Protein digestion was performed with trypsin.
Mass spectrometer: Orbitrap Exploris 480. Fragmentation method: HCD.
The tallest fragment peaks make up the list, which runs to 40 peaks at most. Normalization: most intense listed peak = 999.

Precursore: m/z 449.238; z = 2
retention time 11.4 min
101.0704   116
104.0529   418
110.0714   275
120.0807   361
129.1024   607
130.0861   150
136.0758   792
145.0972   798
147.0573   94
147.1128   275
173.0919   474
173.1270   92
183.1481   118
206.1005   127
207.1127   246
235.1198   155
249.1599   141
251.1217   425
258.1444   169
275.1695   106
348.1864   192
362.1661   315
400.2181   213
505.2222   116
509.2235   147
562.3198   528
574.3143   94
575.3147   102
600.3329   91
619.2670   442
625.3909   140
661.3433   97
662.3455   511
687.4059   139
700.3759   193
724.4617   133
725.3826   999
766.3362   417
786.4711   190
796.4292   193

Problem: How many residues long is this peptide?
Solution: 9 residues long.

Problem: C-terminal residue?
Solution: K = lysine.

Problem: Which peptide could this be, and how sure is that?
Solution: TAYITGGSK
Assignment confidence: 0.99

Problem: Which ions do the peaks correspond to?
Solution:
y1-H2O: 129.10
y1-NH3: 130.09
immonium Y: 136.08
a2: 145.10
y1: 147.11
b2: 173.09
y4: 348.19
y6: 562.32
y7: 725.38

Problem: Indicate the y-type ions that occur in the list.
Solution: y1, y4, y6 and y7.